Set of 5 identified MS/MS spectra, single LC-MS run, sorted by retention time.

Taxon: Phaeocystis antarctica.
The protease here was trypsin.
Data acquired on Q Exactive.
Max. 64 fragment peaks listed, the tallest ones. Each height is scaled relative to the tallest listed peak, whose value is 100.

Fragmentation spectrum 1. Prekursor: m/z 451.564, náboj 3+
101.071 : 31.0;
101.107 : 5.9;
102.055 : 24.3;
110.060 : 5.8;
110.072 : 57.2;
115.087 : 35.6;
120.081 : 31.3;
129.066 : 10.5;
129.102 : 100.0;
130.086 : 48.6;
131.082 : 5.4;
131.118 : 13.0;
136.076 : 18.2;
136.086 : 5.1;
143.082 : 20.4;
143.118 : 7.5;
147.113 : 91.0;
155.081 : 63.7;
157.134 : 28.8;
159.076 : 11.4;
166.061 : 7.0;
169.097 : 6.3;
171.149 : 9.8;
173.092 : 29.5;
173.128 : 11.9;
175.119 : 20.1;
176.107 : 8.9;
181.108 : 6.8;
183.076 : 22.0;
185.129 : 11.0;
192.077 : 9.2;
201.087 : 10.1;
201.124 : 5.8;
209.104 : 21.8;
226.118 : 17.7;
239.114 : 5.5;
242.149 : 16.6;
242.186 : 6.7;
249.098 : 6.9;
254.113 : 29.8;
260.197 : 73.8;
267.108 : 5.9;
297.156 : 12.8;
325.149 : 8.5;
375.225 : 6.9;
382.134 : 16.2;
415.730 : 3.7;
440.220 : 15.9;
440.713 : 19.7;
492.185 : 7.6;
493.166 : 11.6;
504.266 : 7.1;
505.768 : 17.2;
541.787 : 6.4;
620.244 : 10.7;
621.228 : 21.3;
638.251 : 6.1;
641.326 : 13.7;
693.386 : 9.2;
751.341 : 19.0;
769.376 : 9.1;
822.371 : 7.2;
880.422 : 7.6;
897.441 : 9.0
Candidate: EAAALQQHEDIK
Assignment confidence: confident, 99%
Other possibilities: nothing close
Calculated mass: 1351.6732 Da; Explained intensity: 66%; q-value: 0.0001; Source protein: protein-synthesizing GTPase (PANT1444_LOCUS15271, A0A7S0EZC6)
Fragment ions:
101.071 : 31.0 [immonium Q];
101.107 : 5.9 [immonium K];
102.055 : 24.3 [a1];
110.060 : 5.8 [?];
110.072 : 57.2 [immonium H];
115.087 : 35.6 [int(AA-CO)];
120.081 : 31.3 [?];
129.066 : 10.5 [?];
129.102 : 100.0 [y1-H2O];
130.086 : 48.6 [y1-NH3];
131.082 : 5.4 [?];
131.118 : 13.0 [?];
136.076 : 18.2 [?];
136.086 : 5.1 [?];
143.082 : 20.4 [int(AA)];
143.118 : 7.5 [?];
147.113 : 91.0 [y1];
155.081 : 63.7 [?];
157.134 : 28.8 [int(AL-CO)];
159.076 : 11.4 [?];
166.061 : 7.0 [?];
169.097 : 6.3 [?];
171.149 : 9.8 [?];
173.092 : 29.5 [a2];
173.128 : 11.9 [?];
175.119 : 20.1 [?];
176.107 : 8.9 [?];
181.108 : 6.8 [?];
183.076 : 22.0 [b2-H2O];
185.129 : 11.0 [int(AL)];
192.077 : 9.2 [?];
201.087 : 10.1 [b2];
201.124 : 5.8 [?];
209.104 : 21.8 [?];
226.118 : 17.7 [?];
239.114 : 5.5 [int(HE-CO)];
242.149 : 16.6 [int(LQ)];
242.186 : 6.7 [y2-H2O];
249.098 : 6.9 [int(HE-H2O)];
254.113 : 29.8 [b3-H2O];
260.197 : 73.8 [y2];
267.108 : 5.9 [int(HE)];
297.156 : 12.8 [?];
325.149 : 8.5 [b4-H2O];
375.225 : 6.9 [y3];
382.134 : 16.2 [int(HED)];
415.730 : 3.7 [?];
440.220 : 15.9 [y7-H2O(2+)];
440.713 : 19.7 [y7-NH3(2+)];
492.185 : 7.6 [?];
493.166 : 11.6 [?];
504.266 : 7.1 [y4];
505.768 : 17.2 [y8(2+)];
541.787 : 6.4 [?];
620.244 : 10.7 [?];
621.228 : 21.3 [?];
638.251 : 6.1 [?];
641.326 : 13.7 [y5];
693.386 : 9.2 [?];
751.341 : 19.0 [?];
769.376 : 9.1 [y6];
822.371 : 7.2 [?];
880.422 : 7.6 [y7-NH3];
897.441 : 9.0 [y7]

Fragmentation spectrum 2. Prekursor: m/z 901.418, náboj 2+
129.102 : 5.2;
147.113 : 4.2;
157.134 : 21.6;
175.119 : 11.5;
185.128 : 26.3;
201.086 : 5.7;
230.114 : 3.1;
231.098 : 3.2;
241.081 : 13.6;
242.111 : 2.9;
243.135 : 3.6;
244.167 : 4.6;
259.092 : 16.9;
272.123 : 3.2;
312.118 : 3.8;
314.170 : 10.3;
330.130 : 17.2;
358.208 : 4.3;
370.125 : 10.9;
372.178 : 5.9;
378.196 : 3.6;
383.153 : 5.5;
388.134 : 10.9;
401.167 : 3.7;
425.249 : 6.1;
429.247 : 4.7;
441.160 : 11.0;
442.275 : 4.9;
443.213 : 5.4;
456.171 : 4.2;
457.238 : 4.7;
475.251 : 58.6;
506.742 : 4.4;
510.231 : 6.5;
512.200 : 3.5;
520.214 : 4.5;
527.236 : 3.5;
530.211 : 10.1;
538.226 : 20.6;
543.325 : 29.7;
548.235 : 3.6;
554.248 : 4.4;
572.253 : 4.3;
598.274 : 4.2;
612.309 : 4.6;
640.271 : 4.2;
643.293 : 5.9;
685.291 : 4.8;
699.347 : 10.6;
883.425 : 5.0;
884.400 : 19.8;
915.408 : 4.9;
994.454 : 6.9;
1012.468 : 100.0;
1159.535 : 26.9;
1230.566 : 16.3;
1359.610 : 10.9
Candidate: ALEEEAFPSESHPGSSK
Assignment confidence: confident, 99%
Other possibilities: nothing close
Calculated mass: 1800.8166 Da; Explained intensity: 74%; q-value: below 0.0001; Source protein: Sodium/hydrogen exchanger (PANT1444_LOCUS20801, A0A7S0NFQ9)
Fragment ions:
129.102 : 5.2 [y1-H2O];
147.113 : 4.2 [y1];
157.134 : 21.6 [a2];
175.119 : 11.5 [?];
185.128 : 26.3 [b2];
201.086 : 5.7 [int(EA)];
230.114 : 3.1 [?];
231.098 : 3.2 [int(EE-CO)];
241.081 : 13.6 [int(EE-H2O)];
242.111 : 2.9 [int(PGS)];
243.135 : 3.6 [int(LE)];
244.167 : 4.6 [?];
259.092 : 16.9 [int(EE)];
272.123 : 3.2 [?];
312.118 : 3.8 [int(EEA-H2O)];
314.170 : 10.3 [b3];
330.130 : 17.2 [int(EEA)];
358.208 : 4.3 [?];
370.125 : 10.9 [int(EEE-H2O)];
372.178 : 5.9 [int(LEE)];
378.196 : 3.6 [y4];
383.153 : 5.5 [?];
388.134 : 10.9 [int(EEE)];
401.167 : 3.7 [int(PSES)];
425.249 : 6.1 [?];
429.247 : 4.7 [?];
441.160 : 11.0 [?];
442.275 : 4.9 [?];
443.213 : 5.4 [b4];
456.171 : 4.2 [?];
457.238 : 4.7 [y5-H2O];
475.251 : 58.6 [y5];
506.742 : 4.4 [y10(2+)];
510.231 : 6.5 [?];
512.200 : 3.5 [?];
520.214 : 4.5 [?];
527.236 : 3.5 [?];
530.211 : 10.1 [?];
538.226 : 20.6 [int(PSESH)];
543.325 : 29.7 [?];
548.235 : 3.6 [?];
554.248 : 4.4 [b5-H2O];
572.253 : 4.3 [b5];
598.274 : 4.2 [?];
612.309 : 4.6 [y6];
640.271 : 4.2 [?];
643.293 : 5.9 [b6];
685.291 : 4.8 [?];
699.347 : 10.6 [y7];
883.425 : 5.0 [?];
884.400 : 19.8 [?];
915.408 : 4.9 [y9];
994.454 : 6.9 [y10-H2O];
1012.468 : 100.0 [y10];
1159.535 : 26.9 [y11];
1230.566 : 16.3 [y12];
1359.610 : 10.9 [y13]

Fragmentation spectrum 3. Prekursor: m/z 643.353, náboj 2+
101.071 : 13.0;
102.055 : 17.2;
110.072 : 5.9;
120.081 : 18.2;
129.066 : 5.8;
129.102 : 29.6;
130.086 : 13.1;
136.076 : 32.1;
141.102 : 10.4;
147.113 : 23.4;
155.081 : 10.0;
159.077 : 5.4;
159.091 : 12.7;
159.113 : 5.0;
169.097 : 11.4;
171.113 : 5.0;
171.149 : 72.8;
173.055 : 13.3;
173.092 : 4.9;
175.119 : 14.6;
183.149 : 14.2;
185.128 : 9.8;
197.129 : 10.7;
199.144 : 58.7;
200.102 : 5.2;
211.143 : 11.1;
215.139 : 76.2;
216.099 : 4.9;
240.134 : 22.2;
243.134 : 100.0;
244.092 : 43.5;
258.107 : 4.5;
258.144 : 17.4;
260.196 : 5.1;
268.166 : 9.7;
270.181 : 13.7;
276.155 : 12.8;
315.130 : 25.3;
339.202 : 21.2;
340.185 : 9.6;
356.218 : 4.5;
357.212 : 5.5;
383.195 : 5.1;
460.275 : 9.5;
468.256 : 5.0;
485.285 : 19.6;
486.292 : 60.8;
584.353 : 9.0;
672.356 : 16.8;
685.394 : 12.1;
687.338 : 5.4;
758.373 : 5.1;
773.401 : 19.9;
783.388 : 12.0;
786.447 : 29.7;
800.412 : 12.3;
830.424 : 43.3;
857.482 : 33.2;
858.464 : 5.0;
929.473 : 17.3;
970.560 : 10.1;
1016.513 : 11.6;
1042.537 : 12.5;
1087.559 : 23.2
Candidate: VVASVGPTDAELK
Assignment confidence: confident, 99%
Other possibilities: nothing close
Calculated mass: 1284.6925 Da; Explained intensity: 33%; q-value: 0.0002; Source protein: Ketosynthase family 3 (KS3) domain-containing protein (PANT1444_LOCUS3991, A0A7S0E519)
Fragment ions:
101.071 : 13.0 [?];
102.055 : 17.2 [immonium E];
110.072 : 5.9 [?];
120.081 : 18.2 [?];
129.066 : 5.8 [?];
129.102 : 29.6 [y1-H2O];
130.086 : 13.1 [y1-NH3];
136.076 : 32.1 [?];
141.102 : 10.4 [?];
147.113 : 23.4 [y1];
155.081 : 10.0 [?];
159.077 : 5.4 [?];
159.091 : 12.7 [?];
159.113 : 5.0 [?];
169.097 : 11.4 [?];
171.113 : 5.0 [?];
171.149 : 72.8 [a2];
173.055 : 13.3 [?];
173.092 : 4.9 [?];
175.119 : 14.6 [?];
183.149 : 14.2 [?];
185.128 : 9.8 [?];
197.129 : 10.7 [?];
199.144 : 58.7 [b2];
200.102 : 5.2 [?];
211.143 : 11.1 [?];
215.139 : 76.2 [?];
216.099 : 4.9 [?];
240.134 : 22.2 [int(VAS-H2O)];
243.134 : 100.0 [?];
244.092 : 43.5 [?];
258.107 : 4.5 [?];
258.144 : 17.4 [int(VAS)];
260.196 : 5.1 [y2];
268.166 : 9.7 [?];
270.181 : 13.7 [b3];
276.155 : 12.8 [?];
315.130 : 25.3 [?];
339.202 : 21.2 [b4-H2O];
340.185 : 9.6 [?];
356.218 : 4.5 [?];
357.212 : 5.5 [b4];
383.195 : 5.1 [?];
460.275 : 9.5 [y4];
468.256 : 5.0 [?];
485.285 : 19.6 [?];
486.292 : 60.8 [?];
584.353 : 9.0 [?];
672.356 : 16.8 [?];
685.394 : 12.1 [?];
687.338 : 5.4 [?];
758.373 : 5.1 [?];
773.401 : 19.9 [y7];
783.388 : 12.0 [?];
786.447 : 29.7 [?];
800.412 : 12.3 [?];
830.424 : 43.3 [y8];
857.482 : 33.2 [?];
858.464 : 5.0 [?];
929.473 : 17.3 [?];
970.560 : 10.1 [?];
1016.513 : 11.6 [?];
1042.537 : 12.5 [?];
1087.559 : 23.2 [y11]

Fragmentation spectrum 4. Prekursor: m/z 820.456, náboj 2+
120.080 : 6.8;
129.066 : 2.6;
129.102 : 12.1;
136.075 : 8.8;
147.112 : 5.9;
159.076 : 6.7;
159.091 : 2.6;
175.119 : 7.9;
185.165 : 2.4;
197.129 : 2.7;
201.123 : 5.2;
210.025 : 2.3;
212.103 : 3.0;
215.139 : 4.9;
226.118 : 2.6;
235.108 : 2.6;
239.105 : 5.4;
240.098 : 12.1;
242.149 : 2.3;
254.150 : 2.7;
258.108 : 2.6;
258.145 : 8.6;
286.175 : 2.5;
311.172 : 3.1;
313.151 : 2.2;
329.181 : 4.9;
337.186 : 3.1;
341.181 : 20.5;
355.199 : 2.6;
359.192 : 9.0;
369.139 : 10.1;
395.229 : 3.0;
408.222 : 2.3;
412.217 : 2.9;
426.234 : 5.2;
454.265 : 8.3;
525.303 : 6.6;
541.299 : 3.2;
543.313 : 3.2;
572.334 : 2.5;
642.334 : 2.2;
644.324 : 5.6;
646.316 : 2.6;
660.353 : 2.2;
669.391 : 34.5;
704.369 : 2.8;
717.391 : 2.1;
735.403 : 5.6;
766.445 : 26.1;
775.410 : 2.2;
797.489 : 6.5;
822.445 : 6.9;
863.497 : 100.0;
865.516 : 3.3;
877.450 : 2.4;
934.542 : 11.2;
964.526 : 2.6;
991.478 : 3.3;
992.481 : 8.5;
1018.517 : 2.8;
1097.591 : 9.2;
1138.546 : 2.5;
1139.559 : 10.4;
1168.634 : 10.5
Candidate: SAVTIAYAPPPPTVQK
Assignment confidence: confident, 99%
Other possibilities: nothing close
Calculated mass: 1638.8981 Da; Explained intensity: 67%; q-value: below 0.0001; Source protein: carbamoyl-phosphate synthase (glutamine-hydrolyzing) (PANT1444_LOCUS1855, A0A7S0DZH7)
Fragment ions:
120.080 : 6.8 [?];
129.066 : 2.6 [?];
129.102 : 12.1 [y1-H2O];
136.075 : 8.8 [immonium Y];
147.112 : 5.9 [y1];
159.076 : 6.7 [b2];
159.091 : 2.6 [?];
175.119 : 7.9 [?];
185.165 : 2.4 [?];
197.129 : 2.7 [int(TI-H2O)];
201.123 : 5.2 [int(VT)];
210.025 : 2.3 [?];
212.103 : 3.0 [?];
215.139 : 4.9 [int(TI)];
226.118 : 2.6 [?];
235.108 : 2.6 [int(AY)];
239.105 : 5.4 [?];
240.098 : 12.1 [?];
242.149 : 2.3 [?];
254.150 : 2.7 [?];
258.108 : 2.6 [?];
258.145 : 8.6 [b3];
286.175 : 2.5 [int(TIA)];
311.172 : 3.1 [int(TVQ-H2O)];
313.151 : 2.2 [?];
329.181 : 4.9 [int(TVQ)];
337.186 : 3.1 [?];
341.181 : 20.5 [b4-H2O];
355.199 : 2.6 [?];
359.192 : 9.0 [b4];
369.139 : 10.1 [?];
395.229 : 3.0 [int(PPTV)];
408.222 : 2.3 [?];
412.217 : 2.9 [?];
426.234 : 5.2 [int(PTVQ)];
454.265 : 8.3 [b5-H2O];
525.303 : 6.6 [b6-H2O];
541.299 : 3.2 [?];
543.313 : 3.2 [b6];
572.334 : 2.5 [y5];
642.334 : 2.2 [?];
644.324 : 5.6 [?];
646.316 : 2.6 [?];
660.353 : 2.2 [?];
669.391 : 34.5 [y6];
704.369 : 2.8 [?];
717.391 : 2.1 [?];
735.403 : 5.6 [?];
766.445 : 26.1 [y7];
775.410 : 2.2 [?];
797.489 : 6.5 [?];
822.445 : 6.9 [?];
863.497 : 100.0 [y8];
865.516 : 3.3 [?];
877.450 : 2.4 [?];
934.542 : 11.2 [y9];
964.526 : 2.6 [?];
991.478 : 3.3 [?];
992.481 : 8.5 [?];
1018.517 : 2.8 [?];
1097.591 : 9.2 [y10];
1138.546 : 2.5 [?];
1139.559 : 10.4 [?];
1168.634 : 10.5 [y11]

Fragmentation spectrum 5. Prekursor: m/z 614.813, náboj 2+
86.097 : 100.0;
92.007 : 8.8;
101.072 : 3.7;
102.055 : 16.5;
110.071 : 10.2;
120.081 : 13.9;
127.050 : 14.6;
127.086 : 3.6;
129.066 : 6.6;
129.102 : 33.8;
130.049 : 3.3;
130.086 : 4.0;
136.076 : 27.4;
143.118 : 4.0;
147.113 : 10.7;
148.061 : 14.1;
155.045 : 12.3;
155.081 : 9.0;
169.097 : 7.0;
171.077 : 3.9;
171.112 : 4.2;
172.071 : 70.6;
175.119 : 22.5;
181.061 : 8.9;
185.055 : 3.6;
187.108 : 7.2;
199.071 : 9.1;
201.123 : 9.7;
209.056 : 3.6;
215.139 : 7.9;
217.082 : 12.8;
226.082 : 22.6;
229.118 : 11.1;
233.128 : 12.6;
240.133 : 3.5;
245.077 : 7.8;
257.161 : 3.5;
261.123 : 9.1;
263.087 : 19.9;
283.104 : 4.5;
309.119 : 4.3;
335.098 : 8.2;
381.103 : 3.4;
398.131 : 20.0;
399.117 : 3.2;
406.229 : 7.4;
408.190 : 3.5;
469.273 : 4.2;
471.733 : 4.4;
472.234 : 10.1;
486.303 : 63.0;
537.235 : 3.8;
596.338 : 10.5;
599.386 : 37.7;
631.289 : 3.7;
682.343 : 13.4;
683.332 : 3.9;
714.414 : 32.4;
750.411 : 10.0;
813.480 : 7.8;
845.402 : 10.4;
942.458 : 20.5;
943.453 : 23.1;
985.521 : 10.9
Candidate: ENGDVDIPTLR
Assignment confidence: confident, 99%
Other possibilities: nothing close
Calculated mass: 1227.6095 Da; Explained intensity: 39%; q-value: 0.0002; Source protein: 4-hydroxy-tetrahydrodipicolinate synthase (PANT1444_LOCUS12513, A0A7S0ES80)
Fragment ions:
86.097 : 100.0 [immonium L/I];
92.007 : 8.8 [?];
101.072 : 3.7 [?];
102.055 : 16.5 [a1];
110.071 : 10.2 [?];
120.081 : 13.9 [?];
127.050 : 14.6 [?];
127.086 : 3.6 [?];
129.066 : 6.6 [?];
129.102 : 33.8 [?];
130.049 : 3.3 [?];
130.086 : 4.0 [?];
136.076 : 27.4 [?];
143.118 : 4.0 [?];
147.113 : 10.7 [?];
148.061 : 14.1 [?];
155.045 : 12.3 [?];
155.081 : 9.0 [?];
169.097 : 7.0 [?];
171.077 : 3.9 [?];
171.112 : 4.2 [?];
172.071 : 70.6 [?];
175.119 : 22.5 [y1];
181.061 : 8.9 [?];
185.055 : 3.6 [?];
187.108 : 7.2 [?];
199.071 : 9.1 [?];
201.123 : 9.7 [?];
209.056 : 3.6 [?];
215.139 : 7.9 [?];
217.082 : 12.8 [?];
226.082 : 22.6 [b2-H2O];
229.118 : 11.1 [?];
233.128 : 12.6 [?];
240.133 : 3.5 [?];
245.077 : 7.8 [?];
257.161 : 3.5 [?];
261.123 : 9.1 [?];
263.087 : 19.9 [?];
283.104 : 4.5 [b3-H2O];
309.119 : 4.3 [?];
335.098 : 8.2 [?];
381.103 : 3.4 [?];
398.131 : 20.0 [b4-H2O];
399.117 : 3.2 [b4-NH3];
406.229 : 7.4 [?];
408.190 : 3.5 [?];
469.273 : 4.2 [y4-NH3];
471.733 : 4.4 [?];
472.234 : 10.1 [?];
486.303 : 63.0 [y4];
537.235 : 3.8 [?];
596.338 : 10.5 [?];
599.386 : 37.7 [y5];
631.289 : 3.7 [?];
682.343 : 13.4 [?];
683.332 : 3.9 [?];
714.414 : 32.4 [y6];
750.411 : 10.0 [?];
813.480 : 7.8 [y7];
845.402 : 10.4 [?];
942.458 : 20.5 [?];
943.453 : 23.1 [?];
985.521 : 10.9 [y9]
Apparently also in the isolation window: GNIPYFETSAK [z=2] - 147.113 = y1, 172.071 = b2, 406.229 = y4, 682.343 = y6, 845.402 = y7, 942.458 = y8